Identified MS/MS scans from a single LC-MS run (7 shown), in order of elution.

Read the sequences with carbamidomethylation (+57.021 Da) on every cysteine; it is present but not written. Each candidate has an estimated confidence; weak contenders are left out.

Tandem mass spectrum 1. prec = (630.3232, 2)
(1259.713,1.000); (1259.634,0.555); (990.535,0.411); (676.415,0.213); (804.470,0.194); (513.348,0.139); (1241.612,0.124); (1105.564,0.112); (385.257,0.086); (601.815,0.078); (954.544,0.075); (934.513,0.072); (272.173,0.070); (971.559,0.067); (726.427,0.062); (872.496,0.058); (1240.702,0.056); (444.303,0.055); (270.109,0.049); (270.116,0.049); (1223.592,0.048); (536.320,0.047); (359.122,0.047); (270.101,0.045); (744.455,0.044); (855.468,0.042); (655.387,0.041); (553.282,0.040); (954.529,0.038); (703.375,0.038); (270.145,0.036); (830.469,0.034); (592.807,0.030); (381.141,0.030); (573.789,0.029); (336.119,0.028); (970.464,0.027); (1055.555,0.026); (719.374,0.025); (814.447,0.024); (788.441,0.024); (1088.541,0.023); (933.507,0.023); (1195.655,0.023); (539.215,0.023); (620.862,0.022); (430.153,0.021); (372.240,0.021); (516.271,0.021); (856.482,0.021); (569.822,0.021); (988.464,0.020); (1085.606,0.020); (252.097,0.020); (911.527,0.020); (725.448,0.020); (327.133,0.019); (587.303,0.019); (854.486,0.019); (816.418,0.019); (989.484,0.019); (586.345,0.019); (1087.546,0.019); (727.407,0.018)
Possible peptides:
1) GPDGEQYKLPR: secure
Interpreted peaks:
(1259.713,1.000) ?; (1259.634,0.555) p; (990.535,0.411) y(8); (676.415,0.213) y(5); (804.470,0.194) y(6); (513.348,0.139) y(4); (1241.612,0.124) ?; (1105.564,0.112) y(9); (385.257,0.086) y(3); (601.815,0.078) y(10)^2; (954.544,0.075) ?; (934.513,0.072) ?; (272.173,0.070) y(2); (971.559,0.067) ?; (726.427,0.062) ?; (872.496,0.058) ?; (1240.702,0.056) ?; (444.303,0.055) ?; (270.109,0.049) b(3); (270.116,0.049) ?; (1223.592,0.048) ?; (536.320,0.047) ?; (359.122,0.047) ?; (270.101,0.045) ?; (744.455,0.044) ?; (855.468,0.042) ?; (655.387,0.041) ?; (553.282,0.040) y(9)^2; (954.529,0.038) ?; (703.375,0.038) ?; (270.145,0.036) ?; (830.469,0.034) ?; (592.807,0.030) y(10)-H2O^2; (381.141,0.030) ?; (573.789,0.029) ?; (336.119,0.028) ?; (970.464,0.027) b(9)-H2O; (1055.555,0.026) ?; (719.374,0.025) ?; (814.447,0.024) ?; (788.441,0.024) ?; (1088.541,0.023) y(9)-NH3; (933.507,0.023) y(7); (1195.655,0.023) ?; (539.215,0.023) ?; (620.862,0.022) ?; (430.153,0.021) ?; (372.240,0.021) ?; (516.271,0.021) ?; (856.482,0.021) ?; (569.822,0.021) ?; (988.464,0.020) b(9); (1085.606,0.020) ?; (252.097,0.020) b(3)-H2O; (911.527,0.020) ?; (725.448,0.020) ?; (327.133,0.019) b(4); (587.303,0.019) ?; (854.486,0.019) ?; (816.418,0.019) ?; (989.484,0.019) ?; (586.345,0.019) ?; (1087.546,0.019) y(9)-H2O; (727.407,0.018) ?

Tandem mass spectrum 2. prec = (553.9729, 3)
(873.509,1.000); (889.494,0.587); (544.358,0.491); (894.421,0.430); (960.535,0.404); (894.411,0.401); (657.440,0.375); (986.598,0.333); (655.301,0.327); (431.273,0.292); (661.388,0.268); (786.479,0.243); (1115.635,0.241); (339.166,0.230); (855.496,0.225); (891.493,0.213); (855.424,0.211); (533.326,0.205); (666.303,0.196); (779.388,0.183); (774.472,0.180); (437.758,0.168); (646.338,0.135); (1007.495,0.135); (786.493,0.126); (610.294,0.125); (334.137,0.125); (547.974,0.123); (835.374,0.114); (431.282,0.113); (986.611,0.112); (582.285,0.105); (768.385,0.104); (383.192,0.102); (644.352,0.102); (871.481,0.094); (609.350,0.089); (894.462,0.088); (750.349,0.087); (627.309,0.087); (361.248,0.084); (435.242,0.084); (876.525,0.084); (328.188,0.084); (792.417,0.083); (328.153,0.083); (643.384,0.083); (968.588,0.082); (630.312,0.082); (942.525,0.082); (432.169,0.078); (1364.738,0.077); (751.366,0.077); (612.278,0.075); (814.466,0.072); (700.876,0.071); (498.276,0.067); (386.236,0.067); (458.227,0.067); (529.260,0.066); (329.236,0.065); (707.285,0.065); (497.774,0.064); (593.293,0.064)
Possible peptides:
1) QLNSTEISELIKQR picked at isotope +1: secure
Interpreted peaks:
(873.509,1.000) y(7); (889.494,0.587) ?; (544.358,0.491) y(4); (894.421,0.430) ?; (960.535,0.404) ?; (894.411,0.401) ?; (657.440,0.375) y(5); (986.598,0.333) y(8); (655.301,0.327) b(6)-H2O; (431.273,0.292) y(3); (661.388,0.268) ?; (786.479,0.243) y(6); (1115.635,0.241) y(9); (339.166,0.230) b(3)-NH3; (855.496,0.225) y(7)-H2O; (891.493,0.213) ?; (855.424,0.211) b(8)-H2O; (533.326,0.205) ?; (666.303,0.196) ?; (779.388,0.183) ?; (774.472,0.180) ?; (437.758,0.168) ?; (646.338,0.135) ?; (1007.495,0.135) ?; (786.493,0.126) ?; (610.294,0.125) ?; (334.137,0.125) ?; (547.974,0.123) p-NH3^3; (835.374,0.114) ?; (431.282,0.113) ?; (986.611,0.112) ?; (582.285,0.105) ?; (768.385,0.104) b(7)-H2O; (383.192,0.102) ?; (644.352,0.102) ?; (871.481,0.094) ?; (609.350,0.089) ?; (894.462,0.088) ?; (750.349,0.087) ?; (627.309,0.087) ?; (361.248,0.084) ?; (435.242,0.084) y(11)^3; (876.525,0.084) ?; (328.188,0.084) ?; (792.417,0.083) ?; (328.153,0.083) ?; (643.384,0.083) ?; (968.588,0.082) y(8)-H2O; (630.312,0.082) ?; (942.525,0.082) ?; (432.169,0.078) int. NSTE; (1364.738,0.077) ?; (751.366,0.077) ?; (612.278,0.075) ?; (814.466,0.072) ?; (700.876,0.071) y(12)-NH3^2; (498.276,0.067) ?; (386.236,0.067) ?; (458.227,0.067) ?; (529.260,0.066) ?; (329.236,0.065) ?; (707.285,0.065) ?; (497.774,0.064) ?; (593.293,0.064) ?

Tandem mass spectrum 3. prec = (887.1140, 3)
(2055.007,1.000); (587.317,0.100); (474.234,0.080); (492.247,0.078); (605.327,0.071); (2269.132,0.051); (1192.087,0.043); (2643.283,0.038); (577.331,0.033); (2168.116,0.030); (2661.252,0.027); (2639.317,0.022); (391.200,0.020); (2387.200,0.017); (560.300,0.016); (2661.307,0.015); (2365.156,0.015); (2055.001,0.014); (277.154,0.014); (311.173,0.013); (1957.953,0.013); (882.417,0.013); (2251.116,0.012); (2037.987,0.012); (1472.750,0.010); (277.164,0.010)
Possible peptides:
1) YINTIPVEEQPEYPGNLELERR: probable
Interpreted peaks:
(2055.007,1.000) y(17); (587.317,0.100) b(5)-H2O; (474.234,0.080) b(4)-H2O; (492.247,0.078) b(4); (605.327,0.071) b(5); (2269.132,0.051) y(19); (1192.087,0.043) y(20)^2; (2643.283,0.038) ?; (577.331,0.033) a(5); (2168.116,0.030) y(18); (2661.252,0.027) ?; (2639.317,0.022) ?; (391.200,0.020) b(3); (2387.200,0.017) ?; (560.300,0.016) ?; (2661.307,0.015) ?; (2365.156,0.015) y(20)-H2O; (2055.001,0.014) ?; (277.154,0.014) b(2); (311.173,0.013) ?; (1957.953,0.013) b(17); (882.417,0.013) ?; (2251.116,0.012) y(19)-H2O; (2037.987,0.012) y(17)-NH3; (1472.750,0.010) y(12); (277.164,0.010) ?

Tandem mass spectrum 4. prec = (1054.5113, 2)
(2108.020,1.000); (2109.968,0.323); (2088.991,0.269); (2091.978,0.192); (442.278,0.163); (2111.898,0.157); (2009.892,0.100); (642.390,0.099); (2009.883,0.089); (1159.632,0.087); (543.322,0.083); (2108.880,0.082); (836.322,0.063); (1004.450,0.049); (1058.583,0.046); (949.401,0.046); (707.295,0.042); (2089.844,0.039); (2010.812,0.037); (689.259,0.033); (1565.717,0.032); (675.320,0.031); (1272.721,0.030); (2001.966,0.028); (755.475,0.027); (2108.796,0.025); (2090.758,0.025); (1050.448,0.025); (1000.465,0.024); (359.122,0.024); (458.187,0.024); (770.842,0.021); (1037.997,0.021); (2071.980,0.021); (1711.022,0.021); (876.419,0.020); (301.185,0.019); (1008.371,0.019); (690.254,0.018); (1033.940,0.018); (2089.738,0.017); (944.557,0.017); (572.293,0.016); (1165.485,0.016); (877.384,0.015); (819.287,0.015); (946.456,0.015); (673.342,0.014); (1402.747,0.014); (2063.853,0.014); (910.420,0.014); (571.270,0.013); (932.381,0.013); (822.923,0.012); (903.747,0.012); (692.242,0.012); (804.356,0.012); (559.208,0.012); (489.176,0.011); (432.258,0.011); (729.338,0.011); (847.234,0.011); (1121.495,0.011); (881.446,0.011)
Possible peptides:
1) FAENNMELTDSTIVTPGLR: secure
Interpreted peaks:
(2108.020,1.000) p; (2109.968,0.323) ?; (2088.991,0.269) ?; (2091.978,0.192) ?; (442.278,0.163) y(4); (2111.898,0.157) ?; (2009.892,0.100) ?; (642.390,0.099) y(6); (2009.883,0.089) ?; (1159.632,0.087) y(11); (543.322,0.083) y(5); (2108.880,0.082) ?; (836.322,0.063) b(7); (1004.450,0.049) ?; (1058.583,0.046) y(10); (949.401,0.046) b(8); (707.295,0.042) b(6); (2089.844,0.039) ?; (2010.812,0.037) ?; (689.259,0.033) b(6)-H2O; (1565.717,0.032) b(14); (675.320,0.031) ?; (1272.721,0.030) y(12); (2001.966,0.028) ?; (755.475,0.027) y(7); (2108.796,0.025) ?; (2090.758,0.025) ?; (1050.448,0.025) b(9); (1000.465,0.024) ?; (359.122,0.024) ?; (458.187,0.024) ?; (770.842,0.021) ?; (1037.997,0.021) ?; (2071.980,0.021) ?; (1711.022,0.021) ?; (876.419,0.020) ?; (301.185,0.019) ?; (1008.371,0.019) ?; (690.254,0.018) b(6)-NH3; (1033.940,0.018) ?; (2089.738,0.017) ?; (944.557,0.017) ?; (572.293,0.016) ?; (1165.485,0.016) b(10); (877.384,0.015) ?; (819.287,0.015) b(7)-NH3; (946.456,0.015) ?; (673.342,0.014) ?; (1402.747,0.014) ?; (2063.853,0.014) ?; (910.420,0.014) ?; (571.270,0.013) ?; (932.381,0.013) b(8)-NH3; (822.923,0.012) ?; (903.747,0.012) ?; (692.242,0.012) ?; (804.356,0.012) ?; (559.208,0.012) b(5)-NH3; (489.176,0.011) int. ENNM; (432.258,0.011) ?; (729.338,0.011) ?; (847.234,0.011) ?; (1121.495,0.011) ?; (881.446,0.011) ?

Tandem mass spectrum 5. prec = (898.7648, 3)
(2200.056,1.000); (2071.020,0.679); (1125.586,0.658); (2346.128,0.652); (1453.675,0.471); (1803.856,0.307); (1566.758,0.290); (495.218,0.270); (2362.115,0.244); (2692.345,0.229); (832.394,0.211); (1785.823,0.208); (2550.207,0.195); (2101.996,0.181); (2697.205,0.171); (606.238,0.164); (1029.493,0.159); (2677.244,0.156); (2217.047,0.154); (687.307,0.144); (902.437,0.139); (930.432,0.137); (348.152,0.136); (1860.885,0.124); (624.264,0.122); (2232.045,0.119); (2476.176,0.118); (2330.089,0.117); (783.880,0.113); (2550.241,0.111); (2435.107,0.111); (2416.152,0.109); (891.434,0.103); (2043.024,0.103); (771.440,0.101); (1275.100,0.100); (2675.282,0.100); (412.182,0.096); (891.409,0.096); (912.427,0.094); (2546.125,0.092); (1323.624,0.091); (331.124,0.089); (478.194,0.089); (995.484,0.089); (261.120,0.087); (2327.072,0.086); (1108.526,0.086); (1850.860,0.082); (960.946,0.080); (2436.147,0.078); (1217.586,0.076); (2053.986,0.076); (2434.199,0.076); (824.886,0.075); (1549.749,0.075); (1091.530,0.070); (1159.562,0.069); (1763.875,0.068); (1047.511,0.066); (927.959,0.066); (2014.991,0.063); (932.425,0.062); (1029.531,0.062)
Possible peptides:
1) FANPQEGSVVFDDQIRGPIEFSNQ: secure
Interpreted peaks:
(2200.056,1.000) b(20); (2071.020,0.679) b(19); (1125.586,0.658) ?; (2346.128,0.652) ?; (1453.675,0.471) ?; (1803.856,0.307) b(16); (1566.758,0.290) ?; (495.218,0.270) y(4); (2362.115,0.244) y(21); (2692.345,0.229) ?; (832.394,0.211) ?; (1785.823,0.208) b(16)-H2O; (2550.207,0.195) ?; (2101.996,0.181) ?; (2697.205,0.171) ?; (606.238,0.164) ?; (1029.493,0.159) b(10); (2677.244,0.156) ?; (2217.047,0.154) ?; (687.307,0.144) b(6); (902.437,0.139) b(16)^2; (930.432,0.137) b(9); (348.152,0.136) y(3); (1860.885,0.124) b(17); (624.264,0.122) y(5); (2232.045,0.119) ?; (2476.176,0.118) y(22); (2330.089,0.117) b(21)-NH3; (783.880,0.113) ?; (2550.241,0.111) ?; (2435.107,0.111) ?; (2416.152,0.109) b(22)-H2O; (891.434,0.103) ?; (2043.024,0.103) a(19); (771.440,0.101) ?; (1275.100,0.100) ?; (2675.282,0.100) ?; (412.182,0.096) int. PQEG; (891.409,0.096) y(8); (912.427,0.094) b(9)-H2O; (2546.125,0.092) ?; (1323.624,0.091) ?; (331.124,0.089) y(3)-NH3; (478.194,0.089) y(4)-NH3; (995.484,0.089) y(18)-H2O^2; (261.120,0.087) y(2); (2327.072,0.086) ?; (1108.526,0.086) ?; (1850.860,0.082) ?; (960.946,0.080) ?; (2436.147,0.078) ?; (1217.586,0.076) b(22)^2; (2053.986,0.076) b(19)-NH3; (2434.199,0.076) b(22); (824.886,0.075) y(14)-NH3^2; (1549.749,0.075) ?; (1091.530,0.070) b(20)-H2O^2; (1159.562,0.069) b(11)-NH3; (1763.875,0.068) ?; (1047.511,0.066) y(9); (927.959,0.066) ?; (2014.991,0.063) ?; (932.425,0.062) ?; (1029.531,0.062) ?

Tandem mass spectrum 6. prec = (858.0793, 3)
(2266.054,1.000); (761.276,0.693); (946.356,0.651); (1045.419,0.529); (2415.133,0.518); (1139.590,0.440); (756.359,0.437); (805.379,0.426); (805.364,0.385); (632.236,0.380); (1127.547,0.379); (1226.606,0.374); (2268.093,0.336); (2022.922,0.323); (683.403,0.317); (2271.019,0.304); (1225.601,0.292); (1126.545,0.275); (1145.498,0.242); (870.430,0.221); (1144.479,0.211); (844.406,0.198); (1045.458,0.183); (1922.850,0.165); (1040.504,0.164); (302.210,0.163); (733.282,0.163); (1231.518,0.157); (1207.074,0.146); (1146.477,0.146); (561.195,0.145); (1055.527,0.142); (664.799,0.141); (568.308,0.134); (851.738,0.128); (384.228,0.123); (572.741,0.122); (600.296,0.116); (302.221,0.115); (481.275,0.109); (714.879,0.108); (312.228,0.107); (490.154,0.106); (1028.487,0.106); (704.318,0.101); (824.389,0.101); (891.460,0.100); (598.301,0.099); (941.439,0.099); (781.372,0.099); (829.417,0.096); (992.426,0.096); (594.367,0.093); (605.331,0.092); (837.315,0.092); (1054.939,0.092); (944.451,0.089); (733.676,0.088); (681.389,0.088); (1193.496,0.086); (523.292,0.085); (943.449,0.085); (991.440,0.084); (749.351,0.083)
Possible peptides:
1) ACEEAAEGQVVSPVNFNSPGQVVIA: probable
Interpreted peaks:
(2266.054,1.000) ?; (761.276,0.693) b(7); (946.356,0.651) b(9); (1045.419,0.529) b(10); (2415.133,0.518) ?; (1139.590,0.440) ?; (756.359,0.437) ?; (805.379,0.426) ?; (805.364,0.385) ?; (632.236,0.380) b(6); (1127.547,0.379) ?; (1226.606,0.374) ?; (2268.093,0.336) ?; (2022.922,0.323) ?; (683.403,0.317) y(7); (2271.019,0.304) b(22); (1225.601,0.292) ?; (1126.545,0.275) ?; (1145.498,0.242) ?; (870.430,0.221) ?; (1144.479,0.211) b(11); (844.406,0.198) ?; (1045.458,0.183) ?; (1922.850,0.165) ?; (1040.504,0.164) ?; (302.210,0.163) y(3); (733.282,0.163) a(7); (1231.518,0.157) b(12); (1207.074,0.146) ?; (1146.477,0.146) ?; (561.195,0.145) b(5); (1055.527,0.142) ?; (664.799,0.141) ?; (568.308,0.134) ?; (851.738,0.128) ?; (384.228,0.123) ?; (572.741,0.122) ?; (600.296,0.116) ?; (302.221,0.115) ?; (481.275,0.109) int. PGQVV; (714.879,0.108) ?; (312.228,0.107) int. VVI; (490.154,0.106) b(4); (1028.487,0.106) ?; (704.318,0.101) ?; (824.389,0.101) ?; (891.460,0.100) ?; (598.301,0.099) ?; (941.439,0.099) ?; (781.372,0.099) ?; (829.417,0.096) ?; (992.426,0.096) ?; (594.367,0.093) ?; (605.331,0.092) ?; (837.315,0.092) ?; (1054.939,0.092) ?; (944.451,0.089) ?; (733.676,0.088) ?; (681.389,0.088) ?; (1193.496,0.086) ?; (523.292,0.085) ?; (943.449,0.085) ?; (991.440,0.084) ?; (749.351,0.083) ?

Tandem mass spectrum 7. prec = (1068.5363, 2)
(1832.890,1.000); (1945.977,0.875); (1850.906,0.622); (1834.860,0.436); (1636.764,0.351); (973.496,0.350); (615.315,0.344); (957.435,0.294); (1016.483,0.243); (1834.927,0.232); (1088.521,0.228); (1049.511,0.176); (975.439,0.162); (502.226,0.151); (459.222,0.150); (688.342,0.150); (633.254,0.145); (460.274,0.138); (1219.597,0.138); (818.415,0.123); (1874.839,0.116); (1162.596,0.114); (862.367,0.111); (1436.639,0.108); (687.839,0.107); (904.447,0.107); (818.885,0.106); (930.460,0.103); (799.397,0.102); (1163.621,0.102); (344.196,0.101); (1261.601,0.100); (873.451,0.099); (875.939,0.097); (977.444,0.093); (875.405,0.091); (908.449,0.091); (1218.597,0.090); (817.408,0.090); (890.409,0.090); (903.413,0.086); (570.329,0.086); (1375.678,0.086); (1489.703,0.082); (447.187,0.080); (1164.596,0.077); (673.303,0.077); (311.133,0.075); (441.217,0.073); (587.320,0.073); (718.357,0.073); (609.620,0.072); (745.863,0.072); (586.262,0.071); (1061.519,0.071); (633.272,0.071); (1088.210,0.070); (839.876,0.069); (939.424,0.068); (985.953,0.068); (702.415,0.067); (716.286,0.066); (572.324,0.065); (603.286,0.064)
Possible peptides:
1) LMEQITTSDELIDFLTLPG: probable
Interpreted peaks:
(1832.890,1.000) b(16)-H2O; (1945.977,0.875) b(17)-H2O; (1850.906,0.622) b(16); (1834.860,0.436) ?; (1636.764,0.351) b(14); (973.496,0.350) ?; (615.315,0.344) b(5); (957.435,0.294) ?; (1016.483,0.243) ?; (1834.927,0.232) ?; (1088.521,0.228) ?; (1049.511,0.176) ?; (975.439,0.162) ?; (502.226,0.151) b(4); (459.222,0.150) ?; (688.342,0.150) ?; (633.254,0.145) ?; (460.274,0.138) ?; (1219.597,0.138) ?; (818.415,0.123) ?; (1874.839,0.116) ?; (1162.596,0.114) ?; (862.367,0.111) ?; (1436.639,0.108) ?; (687.839,0.107) ?; (904.447,0.107) b(8); (818.885,0.106) ?; (930.460,0.103) ?; (799.397,0.102) b(7)-H2O; (1163.621,0.102) ?; (344.196,0.101) ?; (1261.601,0.100) b(11); (873.451,0.099) ?; (875.939,0.097) ?; (977.444,0.093) ?; (875.405,0.091) ?; (908.449,0.091) ?; (1218.597,0.090) ?; (817.408,0.090) b(7); (890.409,0.090) ?; (903.413,0.086) ?; (570.329,0.086) ?; (1375.678,0.086) ?; (1489.703,0.082) b(13); (447.187,0.080) ?; (1164.596,0.077) ?; (673.303,0.077) ?; (311.133,0.075) ?; (441.217,0.073) ?; (587.320,0.073) a(5); (718.357,0.073) ?; (609.620,0.072) ?; (745.863,0.072) ?; (586.262,0.071) ?; (1061.519,0.071) ?; (633.272,0.071) ?; (1088.210,0.070) ?; (839.876,0.069) ?; (939.424,0.068) ?; (985.953,0.068) ?; (702.415,0.067) ?; (716.286,0.066) ?; (572.324,0.065) ?; (603.286,0.064) ?

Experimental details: Species in the dataset: Saccharomyces cerevisiae and Escherichia coli str. K-12 substr. W3110. Conditions of this sample: extract: newly synthesised protein eluate (amino acid-blocked streptavidin beads). Digestion was done with trypsin. The spectra were recorded on Bruker Daltonics timsTOF series.